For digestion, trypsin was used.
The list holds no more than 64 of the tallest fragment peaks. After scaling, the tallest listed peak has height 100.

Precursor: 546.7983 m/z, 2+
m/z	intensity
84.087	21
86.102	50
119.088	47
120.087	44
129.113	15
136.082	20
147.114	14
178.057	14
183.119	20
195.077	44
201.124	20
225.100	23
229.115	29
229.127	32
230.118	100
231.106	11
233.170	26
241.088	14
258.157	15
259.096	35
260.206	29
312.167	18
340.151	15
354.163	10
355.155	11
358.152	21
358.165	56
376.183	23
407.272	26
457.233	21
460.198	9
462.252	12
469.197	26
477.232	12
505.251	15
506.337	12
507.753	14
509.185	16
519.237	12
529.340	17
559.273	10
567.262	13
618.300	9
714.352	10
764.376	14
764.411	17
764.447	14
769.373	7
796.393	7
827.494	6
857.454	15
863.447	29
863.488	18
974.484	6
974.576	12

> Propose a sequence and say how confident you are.
#1 TQVEEVFLK (0.99)

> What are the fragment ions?
b2 = 230.118, int VEE = 358.165, y2 = 260.206, y3 = 407.272, int VEEV = 457.233, b3-NH3 = 312.167, y7 = 863.488, y6 = 764.411, int VEE-H2O = 340.151, y1 = 147.114, y4 = 506.337, y8-NH3 = 974.484

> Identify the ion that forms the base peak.
The m/z 230.118 peak is b2, meaning the first 2 residues (TQ), charge 1+.